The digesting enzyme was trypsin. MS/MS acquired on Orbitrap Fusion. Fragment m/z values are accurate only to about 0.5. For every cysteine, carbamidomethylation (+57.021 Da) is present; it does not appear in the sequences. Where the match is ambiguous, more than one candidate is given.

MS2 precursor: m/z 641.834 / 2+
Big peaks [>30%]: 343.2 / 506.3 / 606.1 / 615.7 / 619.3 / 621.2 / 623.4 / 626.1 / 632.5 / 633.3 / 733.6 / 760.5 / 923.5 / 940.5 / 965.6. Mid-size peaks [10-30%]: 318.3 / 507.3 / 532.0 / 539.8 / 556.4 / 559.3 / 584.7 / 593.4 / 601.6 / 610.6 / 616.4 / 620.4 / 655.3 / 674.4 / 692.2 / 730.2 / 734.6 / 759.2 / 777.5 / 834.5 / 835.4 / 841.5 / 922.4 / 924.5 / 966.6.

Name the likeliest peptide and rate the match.
  FGIMTNLYPAR [0.99]

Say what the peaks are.
318.3 (b3), 343.2 (y3), 506.3 (y4), 507.3 (y4 13C), 539.8 (y9++), 619.3 (y5), 620.4 (y5 13C), 632.5 (parent-H2O++), 733.6 (y6), 734.6 (y6 13C), 777.5 (b7), 834.5 (y7), 922.4 (b8-H2O), 940.5 (b8), 965.6 (y8), 966.6 (y8 13C)

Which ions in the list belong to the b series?
b3, b7 and b8.